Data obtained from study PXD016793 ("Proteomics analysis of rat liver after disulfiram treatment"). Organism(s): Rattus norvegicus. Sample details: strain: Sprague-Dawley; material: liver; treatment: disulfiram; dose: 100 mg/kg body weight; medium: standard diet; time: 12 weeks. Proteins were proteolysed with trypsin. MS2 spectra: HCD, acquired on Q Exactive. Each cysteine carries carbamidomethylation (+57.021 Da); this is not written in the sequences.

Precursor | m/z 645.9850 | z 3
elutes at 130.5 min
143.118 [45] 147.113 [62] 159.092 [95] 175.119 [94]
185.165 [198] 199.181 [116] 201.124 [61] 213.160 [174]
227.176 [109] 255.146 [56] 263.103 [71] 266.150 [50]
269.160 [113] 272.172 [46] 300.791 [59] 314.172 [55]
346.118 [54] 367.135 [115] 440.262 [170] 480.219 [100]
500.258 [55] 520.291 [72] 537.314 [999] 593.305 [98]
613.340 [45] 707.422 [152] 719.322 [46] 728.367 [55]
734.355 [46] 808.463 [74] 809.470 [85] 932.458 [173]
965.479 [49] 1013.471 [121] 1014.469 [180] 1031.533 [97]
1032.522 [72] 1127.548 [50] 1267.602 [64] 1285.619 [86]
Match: ANCFVDVVVGFDISTHR
Match probability: 90%
Mods: only the fixed ones; Explained intensity: 13%; Bond coverage: 7 of 16; Source protein: Collagen alpha-5(VI) chain (Col6a5, A0A0G2JTX7); Protein positions: 1215-1231; Species: Rattus norvegicus; Precursor neutral mass: 1934.933 Da; Stretches of unproven order: A1-C3, F4-V8, G10-F11, S14-H16
Fragment annotation: 175.119 = y1 | 346.118 = b3 | 500.258 = y4 | 613.340 = y5 | 728.367 = y6 | 932.458 = y8 | 1031.533 = y9
Likely also present: DNHLLGTFDLTGIPPAPR, 3+, precursor 645.34. Ions: 272.172 = y2 | 367.135 = b3 | 440.262 = y4 | 480.219 = b4 | 537.314 = y5 | 593.305 = b5 | 707.422 = y7 | 808.463 = y8 | 1013.471 = b9